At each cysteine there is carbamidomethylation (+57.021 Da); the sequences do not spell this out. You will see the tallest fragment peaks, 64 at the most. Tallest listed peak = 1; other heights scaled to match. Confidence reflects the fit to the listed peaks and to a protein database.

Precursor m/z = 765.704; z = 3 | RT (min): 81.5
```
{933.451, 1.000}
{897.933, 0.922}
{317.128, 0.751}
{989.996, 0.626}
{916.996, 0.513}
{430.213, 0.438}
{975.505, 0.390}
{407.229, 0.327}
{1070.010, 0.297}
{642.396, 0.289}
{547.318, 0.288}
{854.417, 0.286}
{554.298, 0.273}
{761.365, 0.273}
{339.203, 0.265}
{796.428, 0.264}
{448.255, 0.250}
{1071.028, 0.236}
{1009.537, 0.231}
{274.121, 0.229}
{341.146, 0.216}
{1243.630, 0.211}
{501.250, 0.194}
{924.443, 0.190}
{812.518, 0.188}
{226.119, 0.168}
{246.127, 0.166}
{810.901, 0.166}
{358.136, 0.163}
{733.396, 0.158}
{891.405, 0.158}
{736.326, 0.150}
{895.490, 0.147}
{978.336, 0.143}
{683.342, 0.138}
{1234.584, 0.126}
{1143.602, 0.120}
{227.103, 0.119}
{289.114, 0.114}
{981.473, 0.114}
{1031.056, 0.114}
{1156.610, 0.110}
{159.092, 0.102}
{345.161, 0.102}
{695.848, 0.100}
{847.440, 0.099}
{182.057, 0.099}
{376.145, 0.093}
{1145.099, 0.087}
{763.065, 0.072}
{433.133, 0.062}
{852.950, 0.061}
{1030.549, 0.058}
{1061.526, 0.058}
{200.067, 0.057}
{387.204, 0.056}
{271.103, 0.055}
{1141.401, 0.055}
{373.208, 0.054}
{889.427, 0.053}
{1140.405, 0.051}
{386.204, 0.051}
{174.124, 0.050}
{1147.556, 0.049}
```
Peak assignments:
448.255 → y4
547.318 → y5
733.396 → y6
847.440 → y7
975.505 → y8
1147.556 → y10
1234.584 → y11
695.848 → y12++
761.365 → y13++
810.901 → y14++
854.417 → y15++
897.933 → y16++
933.451 → y17++
989.996 → y18++
1070.010 → y19++
317.128 → b2
430.213 → b3
501.250 → b4
1061.526 → b9
924.443 → b16++
889.427 → y16-NH3++
981.473 → y18-NH3++
246.127 → int. CL-CO
274.121 → int. CL
345.161 → int. CLA
358.136 → int. DQN
373.208 → int. VSVS
159.092 → immonium W
Ranked matches:
1. [+43.0058]-LCLASSVMRSGDQNWVSVSR - very strong, 99%
Modified residues: carbamylation on the N-terminus
Calculated monoisotopic mass: 2294.0896 Da
From protein: Bromodomain-containing protein 8 (BRD8, Q9H0E9)
Residues: 25-44
Species: Homo sapiens
Observed mass: 2294.090 Da

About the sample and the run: Taxon: Homo sapiens. Sample details: strain: U2OS; treatment: hydroxyurea; time: 2 h; extract: His10-SUMO-2 conjugate purification (denaturing). The peptides come from proteins digested with trypsin. Fragmentation technique: HCD.